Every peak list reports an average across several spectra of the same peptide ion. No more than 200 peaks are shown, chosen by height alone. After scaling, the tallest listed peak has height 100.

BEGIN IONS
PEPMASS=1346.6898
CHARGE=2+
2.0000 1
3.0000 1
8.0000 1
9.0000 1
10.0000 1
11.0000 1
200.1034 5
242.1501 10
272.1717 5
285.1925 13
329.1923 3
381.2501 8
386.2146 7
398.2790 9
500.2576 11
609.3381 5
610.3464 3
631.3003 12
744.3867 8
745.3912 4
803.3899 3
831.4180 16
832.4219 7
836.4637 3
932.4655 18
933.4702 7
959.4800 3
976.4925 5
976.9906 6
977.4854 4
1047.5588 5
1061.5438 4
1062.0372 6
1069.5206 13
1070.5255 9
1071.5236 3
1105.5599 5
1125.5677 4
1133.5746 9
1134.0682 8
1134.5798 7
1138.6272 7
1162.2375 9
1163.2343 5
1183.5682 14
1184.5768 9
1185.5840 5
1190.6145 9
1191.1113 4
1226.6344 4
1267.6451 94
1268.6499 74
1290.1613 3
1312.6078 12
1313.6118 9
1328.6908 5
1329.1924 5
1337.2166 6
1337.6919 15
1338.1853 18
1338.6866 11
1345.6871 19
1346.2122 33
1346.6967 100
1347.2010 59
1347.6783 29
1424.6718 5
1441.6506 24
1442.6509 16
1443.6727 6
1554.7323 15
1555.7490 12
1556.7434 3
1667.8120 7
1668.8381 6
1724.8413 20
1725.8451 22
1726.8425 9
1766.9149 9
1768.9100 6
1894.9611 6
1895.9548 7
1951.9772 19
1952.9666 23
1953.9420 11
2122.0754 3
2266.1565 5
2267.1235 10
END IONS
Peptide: IGAAIGSGIGGLGLIEEN[Deamidated]HTSLMNGGPR 99%
Mods: deamidation on N18 | Chemical formula: C114H190N34O39S | Monoisotopic mass: 2691.3650 Da | Species: Escherichia coli | Order not fixed by the main ion series: G2-A3, G8-G13, L14-N18, P27-R28
Annotation: 1346.6967 = p++ | 1347.2010 = p++ isotope | 1338.1853 = p-H2O++ isotope | 932.4655 = y9+ | 831.4180 = y8+ | 1337.6919 = p-H2O++ | 1069.5206 = y10+ | 631.3003 = y6+ | 500.2576 = y5+ | 1338.6866 = p-H2O++ 2nd isotope | 242.1501 = b3+ | 2267.1235 = y23+ | 1190.6145 = y24++ | 1070.5255 = y10+ isotope | 744.3867 = y7+ | 386.2146 = y4+ | 933.4702 = y9+ isotope | 832.4219 = y8+ isotope | 1668.8381 = y15+ | 1062.0372 = y21++ | 609.3381 = b8-H2O+ | 1105.5599 = y22++ | 272.1717 = y2+ | 200.1034 = int GAA | 1125.5677 = y23-NH3++ | 745.3912 = y7+ isotope | 1191.1113 = y24++ isotope | 836.4637 = b11-H2O+ | 329.1923 = y3+ | 610.3464 = b8-H2O+ isotope | 1290.1613 = y27++ | 1071.5236 = y10+ 2nd isotope

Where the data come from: The origin of the sample is Escherichia coli. Fragmentation | HCD.